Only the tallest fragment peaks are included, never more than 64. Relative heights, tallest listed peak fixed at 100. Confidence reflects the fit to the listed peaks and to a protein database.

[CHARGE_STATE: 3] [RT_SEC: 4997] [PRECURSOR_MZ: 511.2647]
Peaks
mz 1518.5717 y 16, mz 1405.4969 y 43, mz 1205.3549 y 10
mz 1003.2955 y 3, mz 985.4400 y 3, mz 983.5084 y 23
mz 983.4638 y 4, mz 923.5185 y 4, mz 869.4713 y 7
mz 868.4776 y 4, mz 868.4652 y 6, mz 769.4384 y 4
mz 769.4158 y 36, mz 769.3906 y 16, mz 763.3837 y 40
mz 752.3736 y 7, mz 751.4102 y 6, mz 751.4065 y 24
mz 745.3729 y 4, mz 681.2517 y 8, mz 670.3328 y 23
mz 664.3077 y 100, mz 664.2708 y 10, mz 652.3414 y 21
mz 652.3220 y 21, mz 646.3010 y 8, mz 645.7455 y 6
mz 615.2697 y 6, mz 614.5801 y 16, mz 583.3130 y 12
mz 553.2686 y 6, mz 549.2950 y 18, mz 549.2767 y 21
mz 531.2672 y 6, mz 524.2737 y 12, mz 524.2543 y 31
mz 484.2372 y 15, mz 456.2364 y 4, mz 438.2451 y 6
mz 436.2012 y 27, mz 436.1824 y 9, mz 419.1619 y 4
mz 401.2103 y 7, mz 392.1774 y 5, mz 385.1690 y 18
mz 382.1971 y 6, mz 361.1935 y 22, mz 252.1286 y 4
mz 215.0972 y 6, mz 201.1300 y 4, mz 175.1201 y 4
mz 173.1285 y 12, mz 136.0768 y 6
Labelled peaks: y1+ at 175.12, y3+ at 436.20, y4+ at 549.28, y5+ at 664.31, y6+ at 763.38, y6++ at 382.20, b5+ at 484.24, b6+ at 583.31, b7+ at 670.33, b8+ at 769.42, b9+ at 868.48, b10+ at 983.51, y4-H2O+ at 531.27, y5-H2O+ at 646.30, y6-H2O+ at 745.37, b7-H2O+ at 652.32, b8-H2O+ at 751.41
Peptide: VPTADVSVVDLTC[Carbamidomethyl]R
ID confidence: very high, 98%
Theoretical neutral mass: 1530.7712 Da

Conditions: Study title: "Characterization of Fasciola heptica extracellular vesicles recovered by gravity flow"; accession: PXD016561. The sample was sourced from Fasciola hepatica. Sample conditions: material: extracellular vesicles from excretory-secretory products; time: adult stage, 5 h culture; extract: gravity flow dialysis isolation. Digestion protease: trypsin.